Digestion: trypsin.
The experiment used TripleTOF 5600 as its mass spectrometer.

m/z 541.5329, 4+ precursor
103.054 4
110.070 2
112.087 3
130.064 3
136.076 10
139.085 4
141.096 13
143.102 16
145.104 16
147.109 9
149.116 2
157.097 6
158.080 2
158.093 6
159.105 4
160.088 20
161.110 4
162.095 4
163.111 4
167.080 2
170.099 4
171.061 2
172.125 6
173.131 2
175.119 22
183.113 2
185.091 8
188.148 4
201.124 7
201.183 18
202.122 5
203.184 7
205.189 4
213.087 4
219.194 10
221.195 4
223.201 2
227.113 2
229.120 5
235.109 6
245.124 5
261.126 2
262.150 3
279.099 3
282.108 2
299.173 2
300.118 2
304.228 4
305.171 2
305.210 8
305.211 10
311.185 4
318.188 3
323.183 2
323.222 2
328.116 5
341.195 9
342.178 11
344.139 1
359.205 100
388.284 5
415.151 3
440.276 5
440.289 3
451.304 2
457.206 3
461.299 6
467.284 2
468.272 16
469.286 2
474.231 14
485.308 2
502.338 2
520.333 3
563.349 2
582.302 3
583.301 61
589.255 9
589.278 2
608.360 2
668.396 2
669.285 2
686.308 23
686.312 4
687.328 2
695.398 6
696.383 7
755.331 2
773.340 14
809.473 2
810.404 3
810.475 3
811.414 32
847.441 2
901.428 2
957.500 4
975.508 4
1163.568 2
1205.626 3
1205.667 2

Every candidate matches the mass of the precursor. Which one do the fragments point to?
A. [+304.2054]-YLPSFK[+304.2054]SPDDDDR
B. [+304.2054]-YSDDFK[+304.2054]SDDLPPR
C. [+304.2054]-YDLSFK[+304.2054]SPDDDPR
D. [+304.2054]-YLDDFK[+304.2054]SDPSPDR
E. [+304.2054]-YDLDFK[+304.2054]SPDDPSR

Best fit: E

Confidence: confident, 99%
Annotation:
y1+ +R 175.119
y2+ +S 262.150
y3+ +P 359.205
y4+ +D 474.231
y5+ +D 589.255
y6+ +P 686.312
y7+ +S 773.340
y8+ +K[+304.2054] 1205.626
b1+ +[+304.2054]-Y 468.272
b2+ +D 583.301
b3+ +L 696.383
b4+ +D 811.414
y1-NH3+ 158.093
y2-NH3+ 245.124
y3-H2O+ 341.195
y3-NH3+ 342.178
y4-NH3+ 457.206
y6-NH3+ 669.285
y7-H2O+ 755.331
a1+ 440.276
a3+ 668.396
SP-CO internal 157.097
SP-H2O internal 167.080
SP internal 185.091
PD internal 213.087
SPD-H2O internal 282.108
SPD internal 300.118
DFK[+304.2054] internal 695.398
imm(R-NH3) 112.087
imm(Y) 136.076
whole tag 305.211